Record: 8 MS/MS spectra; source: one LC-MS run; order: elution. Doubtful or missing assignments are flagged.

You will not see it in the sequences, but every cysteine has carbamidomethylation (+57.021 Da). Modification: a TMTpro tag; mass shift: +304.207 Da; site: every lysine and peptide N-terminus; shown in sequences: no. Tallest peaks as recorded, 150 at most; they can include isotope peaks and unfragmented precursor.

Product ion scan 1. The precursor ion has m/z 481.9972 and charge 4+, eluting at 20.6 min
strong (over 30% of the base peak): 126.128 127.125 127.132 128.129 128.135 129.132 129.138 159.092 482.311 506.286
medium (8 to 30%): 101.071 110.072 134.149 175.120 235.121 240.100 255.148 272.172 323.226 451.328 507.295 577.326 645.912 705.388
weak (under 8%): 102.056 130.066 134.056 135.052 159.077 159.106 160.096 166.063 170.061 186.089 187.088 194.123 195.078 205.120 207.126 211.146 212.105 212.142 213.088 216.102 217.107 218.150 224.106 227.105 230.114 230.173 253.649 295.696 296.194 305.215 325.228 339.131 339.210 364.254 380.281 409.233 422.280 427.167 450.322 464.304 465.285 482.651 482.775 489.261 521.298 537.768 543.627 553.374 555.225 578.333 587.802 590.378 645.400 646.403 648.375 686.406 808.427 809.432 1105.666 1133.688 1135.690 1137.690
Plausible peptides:
#1 QEWESAGQQAPHPR (probable)
Calculated monoisotopic mass: 1923.9512 Da
Intensity explained: 56%
Cleavages seen: 6 of 13
Ion assignments: reporter ion at 126.128, reporter ion at 127.125, Imm-W at 159.092, reporter ion at 128.135, reporter ion at 127.132, reporter ion at 129.138, reporter ion at 129.132, y4 at 506.286, reporter ion at 128.129, reporter ion at 134.149, Imm-Q at 101.071, y2 at 272.172, y1 at 175.120, Imm-H at 110.072, y5 at 577.326, y6 at 705.388, y2-NH3 at 255.148, Imm-E at 102.056, y3 at 409.233, y5 M+1 at 578.333, y3^2 at 205.120, Imm-W M+1 at 160.096, y4^2 at 253.649, y4-NH3 at 489.261, intact tag at 305.215

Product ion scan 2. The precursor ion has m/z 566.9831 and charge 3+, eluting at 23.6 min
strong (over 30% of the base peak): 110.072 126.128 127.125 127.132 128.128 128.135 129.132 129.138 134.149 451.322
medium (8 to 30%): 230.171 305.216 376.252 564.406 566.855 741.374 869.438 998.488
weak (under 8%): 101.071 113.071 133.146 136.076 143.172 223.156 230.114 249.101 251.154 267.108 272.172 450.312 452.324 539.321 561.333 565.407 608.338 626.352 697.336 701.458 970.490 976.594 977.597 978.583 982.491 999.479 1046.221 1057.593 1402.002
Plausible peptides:
#1 AYSDQEHIK (confident)
Calculated monoisotopic mass: 1697.9234 Da
Intensity explained: 90%
Cleavages seen: 8 of 8
Ion assignments: reporter ion at 126.128, reporter ion at 127.125, reporter ion at 128.135, reporter ion at 129.132, reporter ion at 129.138, Imm-H at 110.072, reporter ion at 127.132, reporter ion at 128.128, reporter ion at 134.149, y1 at 451.322, y2 at 564.406, b4 at 741.374, b6 at 998.488, b1 at 376.252, b5 at 869.438, intact tag at 305.216, Imm-Q at 101.071, b3 at 626.352, b2 at 539.321, a6 at 970.490, y1 M+1 at 452.324, y3 at 701.458, b3-H2O at 608.338, y2 M+1 at 565.407, reporter ion at 133.146, EH-H2O internal at 249.101, Imm-Y at 136.076, EH internal at 267.108

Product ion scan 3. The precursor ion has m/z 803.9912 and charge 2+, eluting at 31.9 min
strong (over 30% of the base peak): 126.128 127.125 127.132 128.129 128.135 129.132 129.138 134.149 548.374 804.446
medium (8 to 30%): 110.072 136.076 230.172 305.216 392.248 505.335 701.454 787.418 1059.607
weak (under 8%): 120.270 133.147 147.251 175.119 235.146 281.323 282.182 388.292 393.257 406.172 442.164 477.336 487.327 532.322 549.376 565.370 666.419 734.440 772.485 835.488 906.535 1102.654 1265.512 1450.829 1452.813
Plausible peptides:
#1 SLPVATGEPK (confident)
Calculated monoisotopic mass: 1605.9587 Da
Intensity explained: 81%
Cleavages seen: 6 of 9
Ion assignments: reporter ion at 126.128, reporter ion at 127.125, reporter ion at 127.132, reporter ion at 128.129, reporter ion at 129.138, reporter ion at 128.135, reporter ion at 134.149, reporter ion at 129.132, y2 at 548.374, b1 at 392.248, b2 at 505.335, intact tag at 305.216, b4 at 701.454, b8 at 1059.607, b5 at 772.485, y4 at 734.440, y8 at 1102.654, y6 at 906.535, b2-H2O at 487.327, y5 at 835.488, y2 M+1 at 549.376, a2 at 477.336, reporter ion at 133.147

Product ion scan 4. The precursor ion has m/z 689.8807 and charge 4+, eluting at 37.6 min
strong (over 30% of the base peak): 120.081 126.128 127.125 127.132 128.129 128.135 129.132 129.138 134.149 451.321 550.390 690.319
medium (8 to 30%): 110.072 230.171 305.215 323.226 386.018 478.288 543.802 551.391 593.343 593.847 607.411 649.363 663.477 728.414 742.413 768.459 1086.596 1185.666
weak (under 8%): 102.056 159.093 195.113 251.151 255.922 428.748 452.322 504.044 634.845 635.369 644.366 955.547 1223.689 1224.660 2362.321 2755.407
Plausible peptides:
#1 LHDSVVMVTQESDNSFLVK (probable)
Calculated monoisotopic mass: 2755.4712 Da
Intensity explained: 73%
Cleavages seen: 6 of 18
Ion assignments: reporter ion at 126.128, y1 at 451.321, reporter ion at 127.125, reporter ion at 129.138, reporter ion at 128.135, reporter ion at 129.132, reporter ion at 128.129, reporter ion at 127.132, reporter ion at 134.149, Imm-F at 120.081, y2 at 550.390, intact tag at 305.215, b8^2 at 593.343, b7^2 at 543.802, Imm-H at 110.072, y3 at 663.477, b8 at 1185.666, b8^2 M+1 at 593.847, b7 at 1086.596, y2 M+1 at 551.391, y1 M+1 at 452.322, Imm-E at 102.056, b5^2 at 428.748

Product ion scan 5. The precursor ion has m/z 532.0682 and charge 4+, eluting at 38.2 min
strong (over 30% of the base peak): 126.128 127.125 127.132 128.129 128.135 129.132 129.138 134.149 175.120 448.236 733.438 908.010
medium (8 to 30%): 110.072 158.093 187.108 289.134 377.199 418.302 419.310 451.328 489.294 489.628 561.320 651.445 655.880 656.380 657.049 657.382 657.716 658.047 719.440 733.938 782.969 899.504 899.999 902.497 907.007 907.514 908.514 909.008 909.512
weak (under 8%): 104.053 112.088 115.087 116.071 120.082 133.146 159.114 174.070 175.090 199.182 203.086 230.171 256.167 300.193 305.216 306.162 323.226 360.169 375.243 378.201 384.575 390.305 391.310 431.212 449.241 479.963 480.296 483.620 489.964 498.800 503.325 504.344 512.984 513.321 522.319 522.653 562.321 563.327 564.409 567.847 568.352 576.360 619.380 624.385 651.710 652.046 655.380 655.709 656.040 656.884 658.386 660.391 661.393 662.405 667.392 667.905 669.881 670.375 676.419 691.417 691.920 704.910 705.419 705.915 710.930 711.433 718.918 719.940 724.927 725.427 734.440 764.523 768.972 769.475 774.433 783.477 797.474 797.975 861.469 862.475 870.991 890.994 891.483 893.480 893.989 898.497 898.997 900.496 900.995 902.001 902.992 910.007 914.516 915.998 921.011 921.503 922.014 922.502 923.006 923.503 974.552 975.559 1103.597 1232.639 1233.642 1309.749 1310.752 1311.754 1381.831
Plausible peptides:
#1 KREELSNVLAAMR (confident)
Calculated monoisotopic mass: 2124.2334 Da
Intensity explained: 65%
Cleavages seen: 11 of 12
Ion assignments: reporter ion at 134.149, reporter ion at 128.135, reporter ion at 129.132, reporter ion at 127.125, reporter ion at 126.128, reporter ion at 129.138, reporter ion at 127.132, reporter ion at 128.129, y1 at 175.120, b7^2 at 733.438, y4 at 448.236, y5 at 561.320, b7^2 M+1 at 733.938, b7^3 at 489.294, b7^3 M+1 at 489.628, y3 at 377.199, y2-NH3 at 289.134, y1-NH3 at 158.093, b8^2 at 782.969, b7^2 M+2 at 734.440, y5 M+1 at 562.321, Imm-M at 104.053, intact tag at 305.216, y6 at 660.391, y8 at 861.469, b4-NH3^2 at 567.847, y4 M+1 at 449.241, y7 at 774.433, b4^3 at 384.575, b8^3 at 522.319, b7-NH3^2 at 724.927, y3-NH3 at 360.169, y9 at 974.552, y8 M+1 at 862.475, b6^2 at 676.419, b3-NH3^2 at 503.325, y11 at 1232.639, Imm-R-NH3 at 112.088, b8^3 M+1 at 522.653, b5-NH3^2 at 624.385, y9 M+1 at 975.559, b6-NH3^2 at 667.905, y2 at 306.162, b7-NH3^2 M+1 at 725.427, y4-NH3 at 431.212, b8^2 M+1 at 783.477, reporter ion at 133.146, y11 M+1 at 1233.642, b4^2 at 576.360, AM-CO internal at 175.090, y6 M+1 at 661.393, y10 at 1103.597, LAA internal at 256.167, y3 M+1 at 378.201, b7^3 M+2 at 489.964, y5 M+2 at 563.327, b4-NH3^2 M+1 at 568.352, AM internal at 203.086

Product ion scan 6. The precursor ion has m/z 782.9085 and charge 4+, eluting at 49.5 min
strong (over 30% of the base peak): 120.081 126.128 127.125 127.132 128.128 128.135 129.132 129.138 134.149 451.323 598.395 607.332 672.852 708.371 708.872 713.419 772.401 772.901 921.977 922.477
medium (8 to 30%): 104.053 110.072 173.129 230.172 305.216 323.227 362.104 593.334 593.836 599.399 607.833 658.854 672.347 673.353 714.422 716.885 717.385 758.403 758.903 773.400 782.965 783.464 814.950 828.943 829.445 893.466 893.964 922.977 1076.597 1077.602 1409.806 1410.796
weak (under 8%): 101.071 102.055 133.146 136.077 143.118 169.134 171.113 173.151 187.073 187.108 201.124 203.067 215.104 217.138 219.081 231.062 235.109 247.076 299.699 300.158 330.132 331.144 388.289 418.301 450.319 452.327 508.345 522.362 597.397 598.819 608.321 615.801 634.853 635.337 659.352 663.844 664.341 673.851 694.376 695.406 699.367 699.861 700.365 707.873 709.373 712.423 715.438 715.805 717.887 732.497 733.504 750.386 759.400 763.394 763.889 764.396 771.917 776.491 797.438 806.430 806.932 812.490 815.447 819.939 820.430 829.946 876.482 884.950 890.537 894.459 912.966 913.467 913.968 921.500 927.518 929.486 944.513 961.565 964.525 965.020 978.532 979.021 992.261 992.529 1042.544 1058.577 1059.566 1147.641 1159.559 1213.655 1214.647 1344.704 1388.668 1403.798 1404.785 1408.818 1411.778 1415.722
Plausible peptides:
#1 TVLSANADHMAQIEGLMDDVDFK (confident)
Calculated monoisotopic mass: 3127.5815 Da
Intensity explained: 80%
Cleavages seen: 17 of 22
Ion assignments: reporter ion at 126.128, b12^2 at 772.401, reporter ion at 127.125, reporter ion at 129.138, reporter ion at 128.128, y1 at 451.323, y3 at 713.419, reporter ion at 129.132, reporter ion at 128.135, reporter ion at 127.132, b11^2 at 708.371, reporter ion at 134.149, b12^2 M+1 at 772.901, y2 at 598.395, b10^2 at 672.852, b9^2 at 607.332, b15^2 at 921.977, b11^2 M+1 at 708.872, Imm-F at 120.081, b15^2 M+1 at 922.477, Imm-M at 104.053, b8 at 1076.597, b13^2 at 828.943, Imm-H at 110.072, b9^2 M+1 at 607.833, y3 M+1 at 714.422, b10^2 M+1 at 673.353, b13^2 M+1 at 829.445, b12^2 M+2 at 773.400, b14^2 at 893.466, MDD internal at 362.104, b14^2 M+1 at 893.964, intact tag at 305.216, LS-CO internal at 173.129, b15^2 M+2 at 922.977, y2 M+1 at 599.399, y9^2 at 672.347, b8 M+1 at 1077.602, b11^2 M+2 at 709.373, y1 M+1 at 452.327, DV-CO internal at 187.108, MD internal at 247.076, y4 at 812.490, b15-NH3^2 at 913.467, b12-H2O^2 at 763.394, b9 at 1213.655, LS internal at 201.124, b13^2 M+2 at 829.946, GL-CO internal at 143.118, b12-H2O^2 M+1 at 763.889, y6 at 1042.544, b11-H2O^2 at 699.367, y3-H2O at 695.406, Imm-E at 102.055, IEG internal at 300.158, b6 at 890.537, DD internal at 231.062, Imm-Q at 101.071, b10^2 M+2 at 673.851, b7 at 961.565, y5 at 927.518, DV internal at 215.104, b15-NH3^2 M+1 at 913.968, b14^2 M+2 at 894.459, b12-H2O^2 M+2 at 764.396, b10-NH3^2 at 664.341, b10 at 1344.704, b9-NH3^2 at 598.819, b10-H2O^2 at 663.844, b15-H2O^2 at 912.966, b14-NH3^2 at 884.950, b13-NH3^2 at 820.430, DDV internal at 330.132, b13-H2O^2 at 819.939, AD internal at 187.073, y2^2 at 299.699, b8-NH3 at 1059.566, reporter ion at 133.146, MAQ internal at 331.144, b5 at 776.491, GL internal at 171.113, b8-H2O at 1058.577, MD-CO internal at 219.081, DD-CO internal at 203.067

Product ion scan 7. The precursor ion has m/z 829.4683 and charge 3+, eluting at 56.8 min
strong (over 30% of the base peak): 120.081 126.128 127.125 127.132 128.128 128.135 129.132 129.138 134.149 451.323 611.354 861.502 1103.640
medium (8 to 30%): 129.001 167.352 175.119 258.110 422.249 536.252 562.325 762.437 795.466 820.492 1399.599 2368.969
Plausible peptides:
#1 QEVTVIEFQEAILACK (probable)
Calculated monoisotopic mass: 2485.3747 Da
Intensity explained: 85%
Cleavages seen: 7 of 15
Ion assignments: reporter ion at 127.132, reporter ion at 128.128, reporter ion at 134.149, reporter ion at 129.132, reporter ion at 127.125, reporter ion at 128.135, b5 at 861.502, reporter ion at 126.128, reporter ion at 129.138, y1 at 451.323, Imm-F at 120.081, b7 at 1103.640, y2 at 611.354, y4 at 795.466, b4 at 762.437, QE internal at 258.110, b2 at 562.325

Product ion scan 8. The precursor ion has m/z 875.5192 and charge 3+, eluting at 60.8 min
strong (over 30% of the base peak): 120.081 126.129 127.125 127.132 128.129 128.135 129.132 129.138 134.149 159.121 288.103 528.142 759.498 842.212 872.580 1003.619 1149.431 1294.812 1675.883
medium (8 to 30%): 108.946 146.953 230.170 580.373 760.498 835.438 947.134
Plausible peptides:
#1 LLLDIMPGLETAVVFQEK (possible)
Ion assignments: b6 at 1003.619, reporter ion at 126.129, reporter ion at 129.132, reporter ion at 128.129, reporter ion at 128.135, reporter ion at 127.132, reporter ion at 127.125, reporter ion at 129.138, reporter ion at 134.149, Imm-F at 120.081, b5 at 872.580, b4 at 759.498, b4 M+1 at 760.498, y2 at 580.373

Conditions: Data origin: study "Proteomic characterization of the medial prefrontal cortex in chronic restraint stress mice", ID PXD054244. The analysed material came from Mus musculus. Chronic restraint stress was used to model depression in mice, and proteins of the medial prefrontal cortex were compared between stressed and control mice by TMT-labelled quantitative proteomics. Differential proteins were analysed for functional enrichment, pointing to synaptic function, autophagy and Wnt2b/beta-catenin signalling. Sample conditions: material: medial prefrontal cortex. Peptides were generated by digestion with trypsin. Instrument of acquisition: Orbitrap Fusion Lumos.